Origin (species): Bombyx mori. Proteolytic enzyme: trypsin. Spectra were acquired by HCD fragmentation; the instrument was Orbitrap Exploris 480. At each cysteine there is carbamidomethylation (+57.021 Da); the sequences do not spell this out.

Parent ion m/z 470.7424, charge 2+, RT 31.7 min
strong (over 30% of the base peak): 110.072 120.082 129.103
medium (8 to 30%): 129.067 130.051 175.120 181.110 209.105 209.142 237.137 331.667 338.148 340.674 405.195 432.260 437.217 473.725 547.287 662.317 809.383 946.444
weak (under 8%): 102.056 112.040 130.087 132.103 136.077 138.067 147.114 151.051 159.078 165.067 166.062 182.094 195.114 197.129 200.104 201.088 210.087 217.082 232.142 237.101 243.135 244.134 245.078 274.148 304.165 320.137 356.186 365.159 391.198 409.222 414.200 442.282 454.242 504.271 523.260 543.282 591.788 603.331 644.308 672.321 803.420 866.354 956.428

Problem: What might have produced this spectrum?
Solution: HAEVKEDI
Estimated confidence: 0.90
Competing matches: HAEVKDEI (confidence 0.05)

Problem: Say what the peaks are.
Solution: 102.056 is imm(E), 110.072 is imm(H), 132.103 is y1, 181.110 is a2, 209.105 is b2, 320.137 is b3-H2O, 338.148 is b3, 405.195 is b7++, 409.222 is a4, 437.217 is b4, 504.271 is y4, 803.420 is y7, 809.383 is b7

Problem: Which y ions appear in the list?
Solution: y1, y4 and y7.

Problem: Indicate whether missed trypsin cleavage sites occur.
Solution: 1 missed: after K5.

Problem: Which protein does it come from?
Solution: DBC1/CARP1 catalytically inactive NUDIX hydrolase domain-containing protein (101743389, A0A8R1WFE8), residues 1127 to 1134.